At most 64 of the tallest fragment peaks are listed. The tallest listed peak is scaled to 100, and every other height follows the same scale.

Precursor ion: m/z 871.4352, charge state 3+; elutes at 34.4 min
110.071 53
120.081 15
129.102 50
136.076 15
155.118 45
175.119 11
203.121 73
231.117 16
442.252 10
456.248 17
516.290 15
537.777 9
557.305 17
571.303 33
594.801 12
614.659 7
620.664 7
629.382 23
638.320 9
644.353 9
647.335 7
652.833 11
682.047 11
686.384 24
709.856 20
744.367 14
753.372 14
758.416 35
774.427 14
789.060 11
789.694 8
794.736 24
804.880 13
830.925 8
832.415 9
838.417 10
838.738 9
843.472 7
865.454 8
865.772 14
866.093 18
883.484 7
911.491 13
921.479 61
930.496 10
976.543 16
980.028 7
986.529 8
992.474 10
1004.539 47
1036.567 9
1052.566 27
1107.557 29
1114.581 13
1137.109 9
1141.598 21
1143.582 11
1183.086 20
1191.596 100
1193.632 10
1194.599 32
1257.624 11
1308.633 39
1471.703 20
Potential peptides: {"VMPYRPFIHYNSWYELNINR": 0.99}
Monoisotopic mass: 2611.2794 Da; Error: +1.7 ppm; Matched intensity: 63%; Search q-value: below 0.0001; From protein: Enterotoxin (Amuc_0216, B2UMB0); Position in protein: 412-431
What each peak is: 110.071 [imm(H)], 120.081 [imm(F)], 136.076 [imm(Y)], 175.119 [y1], 203.121 [a2], 231.117 [b2], 516.290 [y4], 571.303 [b9^2+], 647.335 [b5], 652.833 [b10^2+], 709.856 [b11^2+], 744.367 [b12-H2O^2+], 753.372 [b12^2+], 758.416 [y6], 774.427 [internal PYRPFI], 794.736 [y18^3+], 804.880 [y12^2+], 838.417 [y19^3+], 921.479 [y7], 976.543 [a8], 986.529 [b8-H2O], 992.474 [b15^2+], 1004.539 [b8], 1107.557 [y8], 1141.598 [b9], 1183.086 [y18-NH3^2+], 1191.596 [y18^2+], 1194.599 [y9], 1308.633 [y10], 1471.703 [y11]

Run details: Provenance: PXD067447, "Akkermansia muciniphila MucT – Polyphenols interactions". Sample origin: Akkermansia muciniphila ATCC BAA-835. The digesting enzyme was trypsin. The spectra come from Orbitrap Exploris 480, and fragmentation was by HCD.